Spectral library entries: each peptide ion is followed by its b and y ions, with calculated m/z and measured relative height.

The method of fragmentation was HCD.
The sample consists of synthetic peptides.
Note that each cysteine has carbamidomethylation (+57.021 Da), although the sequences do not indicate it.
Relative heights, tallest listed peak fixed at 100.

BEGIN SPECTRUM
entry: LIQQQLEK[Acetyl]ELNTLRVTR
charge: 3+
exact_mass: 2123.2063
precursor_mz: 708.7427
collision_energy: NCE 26
227.1754 [12][b2]  355.2340 [8][b3]  430.2591 [2][y7(2+)]  483.2926 [2][b4]  486.8011 [4][y8(2+)]  551.3224 [6][y9(2+)]  611.3511 [3][b5]  633.3586 [22][b10(2+)]
636.3751 [14][y10(2+)]  700.8964 [29][y11(2+)]  757.4385 [37][y12(2+)]  821.4678 [37][y13(2+)]  885.4971 [62][y14(2+)]  949.5264 [100][y15(2+)]  1006.0684 [5][y16(2+)]
END SPECTRUM

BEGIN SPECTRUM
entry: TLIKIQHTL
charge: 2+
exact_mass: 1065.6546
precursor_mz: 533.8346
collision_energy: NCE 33
132.1019 [5][y1]  215.1390 [100][b2]  233.1496 [24][y2]  328.2231 [10][b3]  370.2085 [26][y3]  417.7634 [30][b7(2+)]  426.7687 [21][y7(2+)]  456.3181 [3][b4]
468.2873 [20][b8(2+)]  498.2671 [12][y4]  569.4021 [9][b5]  611.3511 [24][y5]  697.4607 [14][b6]  739.4461 [53][y6]  834.5196 [35][b7]  852.5302 [51][y7]
END SPECTRUM

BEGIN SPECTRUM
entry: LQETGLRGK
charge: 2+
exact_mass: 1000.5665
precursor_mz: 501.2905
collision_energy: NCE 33
147.1128 [17][y1]  204.1343 [4][y2]  242.1499 [29][b2]  316.1979 [3][y6(2+)]  360.2354 [2][y3]  371.1925 [4][b3]  444.7485 [8][y8(2+)]  472.2402 [3][b4]
473.3195 [4][y4]  530.3409 [15][y5]  631.3886 [40][y6]  760.4312 [100][y7]  855.4683 [2][b8]  888.4897 [15][y8]
END SPECTRUM

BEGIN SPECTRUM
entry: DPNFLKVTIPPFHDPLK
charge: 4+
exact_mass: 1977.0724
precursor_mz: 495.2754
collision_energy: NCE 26
147.1128 [5][y1]  213.0870 [5][b2]  305.1714 [4][y5(2+)]  317.5080 [9][y8(3+)]  327.1299 [3][b3]  357.2496 [23][y3]  407.7265 [1][b7(2+)]  421.9081 [3][y11(3+)]
427.2320 [6][y7(2+)]  458.2504 [4][b8(2+)]  464.6064 [5][y12(3+)]  472.2766 [4][y4]  474.1983 [4][b4]  475.7584 [100][y8(2+)]  502.3011 [4][y13(3+)]  514.7924 [5][b9(2+)]
532.3004 [13][y9(2+)]  541.2839 [3][b14(3+)]  551.3239 [8][y14(3+)]  582.8242 [7][y10(2+)]  587.2824 [7][b5]  589.3382 [18][y15(3+)]  609.3355 [6][y5]  621.6891 [4][y16(3+)]
632.3585 [7][y11(2+)]  715.3774 [14][b6]  756.4039 [1][y6]  814.4457 [1][b7]  853.4567 [9][y7]  915.4935 [4][b8]  916.4907 [1][b16(2+)]  950.5094 [8][y8]
1028.5775 [1][b9]
END SPECTRUM

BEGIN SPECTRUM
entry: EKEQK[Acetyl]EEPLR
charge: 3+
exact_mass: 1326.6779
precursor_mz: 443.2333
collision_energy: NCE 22
175.1190 [9][y1]  193.1315 [13][y3(2+)]  288.2030 [4][y2]  343.1794 [1][b5(2+)]  385.2558 [100][y3]  407.2269 [12][y6(2+)]  472.2220 [3][b7(2+)]  514.2984 [33][y4]
599.8250 [4][y9(2+)]  643.3409 [25][y5]  685.3515 [1][b5]  814.3941 [3][b6]
END SPECTRUM

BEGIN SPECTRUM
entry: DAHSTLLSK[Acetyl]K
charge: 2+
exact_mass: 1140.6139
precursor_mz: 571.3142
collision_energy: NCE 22
147.1128 [7][y1]  317.2183 [2][y2]  324.1302 [27][b3]  404.2504 [13][y3]  411.1623 [10][b4]  478.2822 [100][y8(2+)]  512.2100 [2][b5]  513.8007 [25][y9(2+)]
517.3344 [9][y4]  625.2940 [7][b6]  630.4185 [5][y5]  731.4662 [15][y6]  738.3781 [9][b7]  818.4982 [43][y7]  955.5571 [4][y8]  995.5156 [5][b9]
END SPECTRUM

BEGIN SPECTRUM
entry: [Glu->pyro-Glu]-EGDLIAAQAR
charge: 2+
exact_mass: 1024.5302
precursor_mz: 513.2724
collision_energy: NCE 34
175.1190 [7][y1]  246.1561 [4][y2]  284.0877 [6][b3]  374.2146 [7][y3]  397.1718 [19][b4]  445.2518 [24][y4]  510.2558 [4][b5]  516.2889 [100][y5]
581.2930 [1][b6]  629.3729 [21][y6]
END SPECTRUM

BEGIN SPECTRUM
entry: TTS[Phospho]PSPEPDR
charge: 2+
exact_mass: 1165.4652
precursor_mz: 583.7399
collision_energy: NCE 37
175.1190 [39][y1]  203.1026 [17][b2]  290.1459 [2][y2]  307.1506 [31][y5(2+)]  370.1010 [5][b3]  387.1987 [60][y3]  516.2413 [14][y4]  613.2940 [100][y5]
700.3260 [26][y6]  797.3788 [72][y7]
END SPECTRUM